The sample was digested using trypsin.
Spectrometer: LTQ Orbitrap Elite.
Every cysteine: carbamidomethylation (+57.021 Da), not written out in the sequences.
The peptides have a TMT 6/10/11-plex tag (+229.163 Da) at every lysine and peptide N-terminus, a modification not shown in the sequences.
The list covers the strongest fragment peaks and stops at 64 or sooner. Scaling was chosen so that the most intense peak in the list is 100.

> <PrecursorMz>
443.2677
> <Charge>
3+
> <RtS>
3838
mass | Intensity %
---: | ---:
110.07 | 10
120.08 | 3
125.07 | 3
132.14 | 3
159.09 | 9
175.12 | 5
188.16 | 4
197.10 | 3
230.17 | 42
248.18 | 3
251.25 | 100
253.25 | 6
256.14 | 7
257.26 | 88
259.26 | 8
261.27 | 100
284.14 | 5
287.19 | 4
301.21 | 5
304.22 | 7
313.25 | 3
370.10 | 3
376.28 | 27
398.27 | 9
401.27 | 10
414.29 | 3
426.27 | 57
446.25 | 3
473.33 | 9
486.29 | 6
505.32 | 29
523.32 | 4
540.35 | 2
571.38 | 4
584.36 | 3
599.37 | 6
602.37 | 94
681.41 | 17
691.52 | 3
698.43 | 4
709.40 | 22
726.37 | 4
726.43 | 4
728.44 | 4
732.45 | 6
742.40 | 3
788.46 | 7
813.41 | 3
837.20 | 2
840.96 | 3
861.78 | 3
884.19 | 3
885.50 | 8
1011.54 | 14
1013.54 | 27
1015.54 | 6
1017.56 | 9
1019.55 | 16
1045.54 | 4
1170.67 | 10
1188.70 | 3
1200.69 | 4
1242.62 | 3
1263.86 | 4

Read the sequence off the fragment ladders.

The 3+ precursor ion, m/z 443.2677, has neutral mass 1326.781 Da.

The y ions, taken from the C-terminus, build up from water plus a proton (19.018):
y1 376.28: +357.26 = K(+229.16)
y2 505.32: +129.04 = E
y3 602.37: +97.05 = P
y4 788.46: +186.09 = W
y5 885.50: +97.04 = P
From the final y ion to the full peptide (MH+): 442.29 = a gap that could be G + R, or N + V, after taking off the terminal +229.16

For the b series, read from the N-terminus and start from a proton (1.007):
b1 287.19: +286.18 = G with the terminal +229.16
b3 540.35: +253.16 = a gap that could be P + R
b4 726.43: +186.08 = W
Step from the last b ion to MH+ less water: 583.35 = an unread stretch

Across the two ladders, b 287.19 to the complement of y 885.50: 156.11 = R

Peptide match GRPWPEK; calc. mass 1326.781 Da.

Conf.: high, 99%
Identified fragments:
- 159.09: immonium W
- 230.17: cleaved tag
- 287.19: b1
- 376.28: y1
- 426.27: b2-NH3
- 505.32: y2
- 523.32: b3-NH3
- 540.35: b3
- 584.36: y3-H2O
- 602.37: y3
- 698.43: a4
- 709.40: b4-NH3
- 726.43: b4
- 788.46: y4
- 885.50: y5